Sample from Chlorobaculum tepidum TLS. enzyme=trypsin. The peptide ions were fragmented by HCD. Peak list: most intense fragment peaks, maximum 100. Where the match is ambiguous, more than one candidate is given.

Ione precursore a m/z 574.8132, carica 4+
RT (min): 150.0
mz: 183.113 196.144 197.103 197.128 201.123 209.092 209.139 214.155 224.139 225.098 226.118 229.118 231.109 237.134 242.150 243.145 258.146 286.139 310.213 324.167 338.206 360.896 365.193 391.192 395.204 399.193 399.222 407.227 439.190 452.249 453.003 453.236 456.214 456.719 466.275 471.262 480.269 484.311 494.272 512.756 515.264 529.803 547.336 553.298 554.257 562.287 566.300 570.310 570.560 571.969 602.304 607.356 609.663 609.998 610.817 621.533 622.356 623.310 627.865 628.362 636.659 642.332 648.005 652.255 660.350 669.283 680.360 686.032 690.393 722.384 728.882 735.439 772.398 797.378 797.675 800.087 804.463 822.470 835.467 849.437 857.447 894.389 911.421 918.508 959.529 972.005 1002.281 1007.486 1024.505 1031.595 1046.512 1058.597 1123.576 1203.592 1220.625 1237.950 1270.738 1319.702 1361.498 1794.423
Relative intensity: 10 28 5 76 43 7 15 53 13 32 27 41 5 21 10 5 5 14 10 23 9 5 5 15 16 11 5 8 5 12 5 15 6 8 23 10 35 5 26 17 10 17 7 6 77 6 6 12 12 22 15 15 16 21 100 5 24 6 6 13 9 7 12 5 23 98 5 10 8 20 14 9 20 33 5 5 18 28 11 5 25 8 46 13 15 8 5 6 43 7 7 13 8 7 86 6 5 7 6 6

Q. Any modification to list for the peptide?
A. Nope.

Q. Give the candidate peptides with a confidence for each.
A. QILDLGLSHVPVLNKDYTDR (99%)

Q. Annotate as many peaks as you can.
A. 183.113: internal LS-H2O; 197.103: internal SH-CO; 197.128: internal VP; 201.123: internal LS; 209.139: internal HV-CO; 214.155: a2; 224.139: b2-H2O; 225.098: internal SH; 229.118: internal LD; 237.134: internal HV; 242.150: b2; 243.145: internal NK; 258.146: internal GLS; 286.139: internal DLG; 310.213: internal PVL; 324.167: internal SHV; 338.206: b3-NH3; 391.192: y3; 395.204: internal GLSH; 399.193: y6++; 399.222: internal LDLG; 452.249: b4-H2O; 453.236: b4-NH3; 456.214: y7++; 480.269: b9-H2O++; 512.756: y8++; 515.264: y13+++; 529.803: b10-H2O++; 554.257: y4; 562.287: y9++; 570.310: prec-H2O++++; 570.560: prec-NH3++++; 571.969: y15+++; 602.304: y10-NH3++; 609.663: y16+++; 609.998: y16+++ M+1; 610.817: y10++; 622.356: b6-H2O; 627.865: b12-H2O++; 628.362: b12-NH3++; 648.005: y17+++; 652.255: y5-NH3; 660.350: y11++; 669.283: y5; 728.882: y12++; 735.439: b7-H2O; 772.398: y13++; 797.378: y6; 822.470: b8-H2O; 857.447: y15++; 894.389: y7-NH3; 911.421: y7; 959.529: b9-H2O; 1007.486: y8-NH3; 1024.505: y8; 1058.597: b10-H2O; 1123.576: y9; 1203.592: y10-NH3; 1220.625: y10; 1319.702: y11

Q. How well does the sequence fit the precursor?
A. m/z (calc) = 574.8129; error = +0.6 ppm.

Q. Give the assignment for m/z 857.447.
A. m/z 857.447 is assigned as y15++, that is, the last 15 residues (GLSHVPVLNKDYTDR), charge 2+.